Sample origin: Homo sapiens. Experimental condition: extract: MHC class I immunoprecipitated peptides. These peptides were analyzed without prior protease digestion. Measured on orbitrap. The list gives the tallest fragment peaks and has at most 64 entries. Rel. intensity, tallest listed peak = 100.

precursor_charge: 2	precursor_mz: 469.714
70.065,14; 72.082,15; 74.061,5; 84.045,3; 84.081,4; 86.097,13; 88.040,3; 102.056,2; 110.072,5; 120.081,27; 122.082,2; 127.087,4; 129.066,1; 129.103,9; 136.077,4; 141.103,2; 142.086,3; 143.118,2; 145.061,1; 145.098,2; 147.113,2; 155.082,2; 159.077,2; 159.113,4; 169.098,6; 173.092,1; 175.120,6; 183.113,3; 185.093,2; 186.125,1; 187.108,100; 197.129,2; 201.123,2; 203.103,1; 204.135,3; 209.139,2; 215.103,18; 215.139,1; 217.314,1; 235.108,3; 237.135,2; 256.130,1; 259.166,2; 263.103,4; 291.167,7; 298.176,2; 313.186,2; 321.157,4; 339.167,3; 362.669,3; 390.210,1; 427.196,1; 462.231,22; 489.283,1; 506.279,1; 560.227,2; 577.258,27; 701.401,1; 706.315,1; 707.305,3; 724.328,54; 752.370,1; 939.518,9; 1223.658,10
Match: DVFDGNSGK (99%)
Elemental formula: C39H59N11O16; Cleavages seen: 6 of 8; Protein: DNA damage-binding protein 2 (DDB2, Q92466); Protein positions: 373-381; Taxon: Homo sapiens; Measured neutral mass: 937.413 Da; Stretches of unproven order: D1-V2, G5-N6
Ions assigned: 147.11 is y1 +K, 204.14 is y2 +G, 291.17 is y3 +S, 462.23 is y5 +GN, 577.26 is y6 +D, 724.33 is y7 +F, 362.67 is y7++, 215.10 is b2 +DV, 129.10 is y1-H2O, 186.13 is y2-H2O, 560.23 is y6-NH3, 706.32 is y7-H2O, 707.31 is y7-NH3, 88.04 is a1, 187.11 is a2, 145.06 is SG internal, 235.11 is FD-CO internal, 263.10 is FD internal, 72.08 is imm V, 84.08 is imm K-NH3, 120.08 is imm F